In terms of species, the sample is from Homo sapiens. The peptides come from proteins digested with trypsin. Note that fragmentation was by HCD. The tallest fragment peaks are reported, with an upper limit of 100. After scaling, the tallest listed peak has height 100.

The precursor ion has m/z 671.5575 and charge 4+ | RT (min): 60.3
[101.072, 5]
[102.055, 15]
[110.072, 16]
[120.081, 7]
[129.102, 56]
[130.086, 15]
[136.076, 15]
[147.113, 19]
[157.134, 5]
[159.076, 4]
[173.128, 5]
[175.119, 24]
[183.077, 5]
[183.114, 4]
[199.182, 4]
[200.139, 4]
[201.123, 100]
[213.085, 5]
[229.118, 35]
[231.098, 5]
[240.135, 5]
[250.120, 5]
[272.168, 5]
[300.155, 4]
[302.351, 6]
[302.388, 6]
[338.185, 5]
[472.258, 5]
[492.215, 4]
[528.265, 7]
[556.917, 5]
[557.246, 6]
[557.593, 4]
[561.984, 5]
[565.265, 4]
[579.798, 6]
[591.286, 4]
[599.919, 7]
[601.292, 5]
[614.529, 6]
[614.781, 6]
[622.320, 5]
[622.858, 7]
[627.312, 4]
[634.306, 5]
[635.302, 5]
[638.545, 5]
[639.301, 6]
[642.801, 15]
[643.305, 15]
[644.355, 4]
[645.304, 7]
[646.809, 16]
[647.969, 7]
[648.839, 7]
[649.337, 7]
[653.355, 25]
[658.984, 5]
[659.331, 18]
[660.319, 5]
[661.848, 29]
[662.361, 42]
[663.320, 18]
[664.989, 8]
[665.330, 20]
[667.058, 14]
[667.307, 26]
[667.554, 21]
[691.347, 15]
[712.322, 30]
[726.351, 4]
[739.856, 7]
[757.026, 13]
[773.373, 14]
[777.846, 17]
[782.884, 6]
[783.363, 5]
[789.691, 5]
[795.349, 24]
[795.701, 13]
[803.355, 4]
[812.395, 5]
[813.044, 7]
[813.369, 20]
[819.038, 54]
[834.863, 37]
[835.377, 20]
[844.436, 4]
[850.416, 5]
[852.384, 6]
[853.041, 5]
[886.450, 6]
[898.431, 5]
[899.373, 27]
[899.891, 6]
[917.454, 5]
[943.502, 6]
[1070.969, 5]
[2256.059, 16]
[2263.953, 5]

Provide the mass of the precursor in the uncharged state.
It comes to 2682.201 Da, via (m/z − 1.00728) × 4.

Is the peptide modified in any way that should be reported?
No, there is none to report.

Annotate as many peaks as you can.
147.113 y1 | 646.809 y10 2+ | 712.322 y11 2+ | 777.846 y12 2+ | 834.863 y13 2+ | 556.917 y13 3+ | 899.373 y14 2+ | 599.919 y14 3+ | 1070.969 y17 2+ | 757.026 y18 3+ | 795.349 y19 3+ | 819.038 y20 3+ | 614.529 y20 4+ | 642.801 y21 4+ | 229.118 b2 | 300.155 b3 | 773.373 b7 | 886.450 b8 | 565.265 b10 2+ | 647.969 b16 3+ | 803.355 b20 3+ | 129.102 y1-H2O | 130.086 y1-NH3 | 201.123 a2 | 667.058 precursor-H2O 4+ | 667.307 precursor-NH3 4+ | 213.085 int(ET-H2O) | 231.098 int(ET) | 101.072 immonium Q | 102.055 immonium E | 110.072 immonium H | 614.781 y20 4+ M+1 | 667.554 precursor-NH3 4+ M+1

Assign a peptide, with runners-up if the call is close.
DLADKETLENMMQRHEEEAHEK
Est. probability: 99%